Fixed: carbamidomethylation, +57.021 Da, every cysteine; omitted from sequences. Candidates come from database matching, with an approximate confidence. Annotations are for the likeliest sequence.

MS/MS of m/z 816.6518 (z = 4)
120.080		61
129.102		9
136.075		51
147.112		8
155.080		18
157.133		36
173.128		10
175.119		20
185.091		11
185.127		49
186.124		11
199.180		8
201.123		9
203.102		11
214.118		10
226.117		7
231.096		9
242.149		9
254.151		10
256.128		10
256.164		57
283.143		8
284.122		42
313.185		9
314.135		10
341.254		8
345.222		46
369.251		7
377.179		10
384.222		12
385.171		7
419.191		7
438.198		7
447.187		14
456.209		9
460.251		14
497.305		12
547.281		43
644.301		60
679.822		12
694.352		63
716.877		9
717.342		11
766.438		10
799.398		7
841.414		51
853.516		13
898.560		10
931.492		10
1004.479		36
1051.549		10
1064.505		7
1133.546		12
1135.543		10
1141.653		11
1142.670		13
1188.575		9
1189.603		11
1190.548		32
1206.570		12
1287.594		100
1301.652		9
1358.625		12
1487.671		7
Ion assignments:
* 120.08 = immonium F
* 136.08 = immonium Y
* 155.08 = PG internal
* 157.13 = a2
* 173.13 = TV-28 internal
* 175.12 = y1
* 185.09 = TT-18 internal
* 185.13 = b2
* 201.12 = TV internal
* 203.10 = TT internal
* 226.12 = APG internal
* 231.10 = TE internal
* 242.15 = ALG internal
* 256.16 = b3
* 284.12 = PGE internal
* 313.19 = ALGA internal
* 341.25 = a4
* 345.22 = y3
* 369.25 = b4
* 447.19 = PGEY internal
* 460.25 = y4
* 497.31 = b6
* 547.28 = y5
* 644.30 = y11(2+)
* 679.82 = y12(2+)
* 694.35 = y6
* 766.44 = b9-18
* 841.41 = y7
* 931.49 = b10
* 1004.48 = y8
* 1064.51 = y20-17(2+)
* 1188.58 = b13-18
* 1190.55 = y10
* 1206.57 = b13
* 1287.59 = y11
* 1301.65 = b14-18
* 1358.63 = y12
* 1487.67 = y13
Suggested sequence: ALALGASTVM[+15.9949]MGSLLAATTEAPGEYFFSDGIR (more likely than not, 75%); or ALALGASTVMM[+15.9949]GSLLAATTEAPGEYFFSDGIR (less likely, 25%)

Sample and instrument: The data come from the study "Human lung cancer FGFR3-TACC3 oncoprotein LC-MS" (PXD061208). The biological source of the sample is Homo sapiens. Conditions of this sample: strain: A549; material: cell lysate immunoprecipitate; genotype: FGFR3 overexpression; extract: anti-FLAG immunoprecipitation. The protease here was trypsin. MS2 spectra: HCD, acquired on Orbitrap Exploris 480.